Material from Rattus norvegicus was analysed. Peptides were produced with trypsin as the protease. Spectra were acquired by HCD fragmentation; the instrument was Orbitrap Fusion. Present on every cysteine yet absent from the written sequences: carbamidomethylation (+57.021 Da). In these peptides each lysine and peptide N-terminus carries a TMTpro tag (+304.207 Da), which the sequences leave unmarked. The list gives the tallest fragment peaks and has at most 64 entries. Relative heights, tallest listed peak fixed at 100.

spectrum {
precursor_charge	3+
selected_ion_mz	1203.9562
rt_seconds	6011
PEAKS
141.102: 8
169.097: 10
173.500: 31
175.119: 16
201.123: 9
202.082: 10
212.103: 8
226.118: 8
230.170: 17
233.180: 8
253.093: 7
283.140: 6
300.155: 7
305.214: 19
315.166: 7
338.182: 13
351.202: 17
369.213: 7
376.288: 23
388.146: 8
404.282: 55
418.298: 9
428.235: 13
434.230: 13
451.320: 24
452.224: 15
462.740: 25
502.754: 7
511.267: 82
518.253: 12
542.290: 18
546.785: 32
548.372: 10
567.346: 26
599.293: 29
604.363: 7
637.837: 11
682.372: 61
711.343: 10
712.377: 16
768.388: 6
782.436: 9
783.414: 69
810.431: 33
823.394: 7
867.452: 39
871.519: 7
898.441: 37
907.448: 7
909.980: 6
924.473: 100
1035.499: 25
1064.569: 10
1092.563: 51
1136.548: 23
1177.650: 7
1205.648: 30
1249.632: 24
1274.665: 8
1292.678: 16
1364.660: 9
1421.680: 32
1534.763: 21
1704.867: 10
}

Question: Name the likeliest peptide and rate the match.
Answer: VYDQGGPALSLNSGELGLLGDLTHDAIFNYR
Estimated confidence: near certain, 99%

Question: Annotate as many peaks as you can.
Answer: 175.119 [y1] | 338.182 [y2] | 452.224 [y3] | 599.293 [y4] | 712.377 [y5] | 783.414 [y6] | 898.441 [y7] | 1035.499 [y8] | 518.253 [y8^2] | 1136.548 [y9] | 1249.632 [y10] | 1364.660 [y11] | 1421.680 [y12] | 711.343 [y12^2] | 1534.763 [y13] | 1704.867 [y15] | 404.282 [b1] | 567.346 [b2] | 682.372 [b3] | 810.431 [b4] | 867.452 [b5] | 924.473 [b6] | 1092.563 [b8] | 1205.648 [b9] | 1292.678 [b10] | 907.448 [b6-NH3] | 1274.665 [b10-H2O] | 376.288 [a1] | 782.436 [a4] | 1064.569 [a8] | 1177.650 [a9] | 141.102 [int PA-CO] | 169.097 [int PA] | 201.123 [int LS] | 202.082 [int NS] | 212.103 [int GGP] | 226.118 [int GPA] | 253.093 [int HD] | 283.140 [int GGPA] | 300.155 [int GEL] | 315.166 [int SLN] | 369.213 [int PALS] | 388.146 [int NSGE] | 305.214 [intact tag]

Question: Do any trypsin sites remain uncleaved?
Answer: No site was missed.

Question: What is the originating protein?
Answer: Friend virus susceptibility 1 (Fv1, F1LMA5), residues 45 to 75 (other genes whose proteins hold it: 1).

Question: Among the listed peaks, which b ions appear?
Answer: b1, b2, b3, b4, b5, b6, b8, b9 and b10.